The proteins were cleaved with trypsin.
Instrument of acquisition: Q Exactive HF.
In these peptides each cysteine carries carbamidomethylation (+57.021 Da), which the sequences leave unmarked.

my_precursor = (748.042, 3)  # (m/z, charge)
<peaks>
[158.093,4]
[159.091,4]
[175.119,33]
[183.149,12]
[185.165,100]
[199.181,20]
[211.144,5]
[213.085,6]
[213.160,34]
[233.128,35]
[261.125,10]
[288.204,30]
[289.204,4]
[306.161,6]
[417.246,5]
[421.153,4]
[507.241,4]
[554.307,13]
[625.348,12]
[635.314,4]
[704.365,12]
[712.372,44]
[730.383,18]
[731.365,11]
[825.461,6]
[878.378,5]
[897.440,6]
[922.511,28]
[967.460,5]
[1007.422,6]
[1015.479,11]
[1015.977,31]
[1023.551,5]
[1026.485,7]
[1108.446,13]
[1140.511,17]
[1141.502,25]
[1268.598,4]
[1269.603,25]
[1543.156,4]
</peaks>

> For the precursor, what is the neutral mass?
M = (m/z − 1.00728) × 3 = 2241.104 Da.

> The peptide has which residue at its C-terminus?
Arginine, R.

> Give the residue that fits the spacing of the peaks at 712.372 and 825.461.
The gap comes to 113.089. The residue that fits is leucine or isoleucine (L/I), residue mass 113.084.

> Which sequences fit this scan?
VLPYCWRDETPLSAHELR
Assignment confidence: near certain, 99%

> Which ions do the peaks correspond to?
175.119 = y1, 288.204 = y2, 417.246 = y3, 554.307 = y4, 625.348 = y5, 712.372 = y6, 825.461 = y7, 922.511 = y8, 1023.551 = y9, 1015.479 = y16 2+, 213.160 = b2, 158.093 = y1-NH3, 185.165 = a2, 183.149 = int. LP-CO, 211.144 = int. LP, 233.128 = int. PY-CO, 261.125 = int. PY, 421.153 = int. PYC, 635.314 = int. PLSAHE, 159.091 = immonium W

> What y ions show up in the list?
y1, y2, y3, y4, y5, y6, y7, y8, y9 and y16.

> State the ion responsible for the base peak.
m/z 185.165 is labelled a2, which refers to the first 2 residues (VL), charge 1+, minus CO.